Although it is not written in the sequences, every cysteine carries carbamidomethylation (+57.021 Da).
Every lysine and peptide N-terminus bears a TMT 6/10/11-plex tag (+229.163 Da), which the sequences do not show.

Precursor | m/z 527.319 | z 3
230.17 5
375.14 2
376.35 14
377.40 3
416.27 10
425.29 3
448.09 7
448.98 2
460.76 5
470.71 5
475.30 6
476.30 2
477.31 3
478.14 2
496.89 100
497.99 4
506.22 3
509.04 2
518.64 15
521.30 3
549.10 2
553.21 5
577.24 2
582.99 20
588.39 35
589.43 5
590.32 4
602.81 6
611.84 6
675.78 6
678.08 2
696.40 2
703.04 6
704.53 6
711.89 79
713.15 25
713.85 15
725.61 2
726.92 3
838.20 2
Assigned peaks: {"y1": 376.35, "y2": 475.30, "y3": 588.39, "y9^2": 582.99, "b2": 416.27, "b8^2": 496.89, "b10^2": 602.81, "y1 13C": 377.40, "y2 13C": 476.30, "y3 13C": 589.43}
Peptide matches:
1) GELVGGLDIVK + a sodium ion in place of a proton (+21.982 Da) (site open) - highly likely
Neutral mass: 1578.935 Da

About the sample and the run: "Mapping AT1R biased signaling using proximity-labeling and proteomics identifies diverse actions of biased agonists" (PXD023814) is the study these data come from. Sample: Homo sapiens. Recorded for this sample: material: cells (streptavidin-enriched proximity-labeled proteins); genotype: doxycycline-inducible AT1R-APEX overexpression; extract: biotin-streptavidin enrichment; method: TMT multiplexed labeling, Orbitrap. Enzyme used for proteolysis: trypsin. The technique used to fragment the peptides was CID. Fragment tolerance: 0.5 m/z.